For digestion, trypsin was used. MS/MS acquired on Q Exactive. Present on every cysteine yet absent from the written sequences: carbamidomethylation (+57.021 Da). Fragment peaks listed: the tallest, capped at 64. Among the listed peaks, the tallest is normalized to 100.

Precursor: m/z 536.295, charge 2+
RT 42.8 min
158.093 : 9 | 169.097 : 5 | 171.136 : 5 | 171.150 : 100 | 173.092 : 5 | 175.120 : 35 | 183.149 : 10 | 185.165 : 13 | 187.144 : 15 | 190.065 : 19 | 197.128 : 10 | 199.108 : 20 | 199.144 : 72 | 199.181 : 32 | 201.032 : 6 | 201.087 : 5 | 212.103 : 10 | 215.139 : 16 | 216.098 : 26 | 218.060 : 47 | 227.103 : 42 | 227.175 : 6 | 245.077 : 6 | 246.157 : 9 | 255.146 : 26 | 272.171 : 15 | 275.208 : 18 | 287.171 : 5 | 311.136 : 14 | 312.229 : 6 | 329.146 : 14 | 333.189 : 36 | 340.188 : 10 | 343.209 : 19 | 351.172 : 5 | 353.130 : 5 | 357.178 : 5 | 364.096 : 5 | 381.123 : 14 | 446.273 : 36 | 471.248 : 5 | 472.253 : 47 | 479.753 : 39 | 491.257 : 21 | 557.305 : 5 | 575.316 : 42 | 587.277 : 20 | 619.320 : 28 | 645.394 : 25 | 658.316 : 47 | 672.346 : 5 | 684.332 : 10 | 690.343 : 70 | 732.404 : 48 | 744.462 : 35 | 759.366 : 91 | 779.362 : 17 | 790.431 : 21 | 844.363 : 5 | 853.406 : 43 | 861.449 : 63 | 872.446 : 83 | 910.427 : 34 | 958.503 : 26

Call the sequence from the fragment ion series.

Precursor record: m/z 536.295 | charge 2+ | neutral mass 1070.575 Da.

y ladder, read from the C-terminal end, beginning with water plus a proton (19.018):
y1 175.120: +156.102 = R
y ion 491.257: +316.137 = a gap consistent with C(+57.02) + R
y ion 619.320: +128.063 = Q
y ion 732.404: +113.084 = L/I
y ion 861.449: +129.045 = E
y ion 958.503: +97.054 = P
MH+ minus the last y ion: 113.08 = L/I

Combined: LPELQ[316.137 Da]R. These steps give only the mass of each gap. L is written for L/I.

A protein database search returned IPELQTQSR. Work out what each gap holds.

The gap of 316.137 is TQS, calculated 316.138.
Peptide mass: 1070.572 Da (calculated).

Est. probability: 99%
Fragment matches: y1-NH3 (158.09), y1 (175.12), a2 (183.15), b3 (340.19), y8²⁺ (479.75), y4 (491.26), y5 (619.32), y6 (732.40), y7 (861.45), y8 (958.50)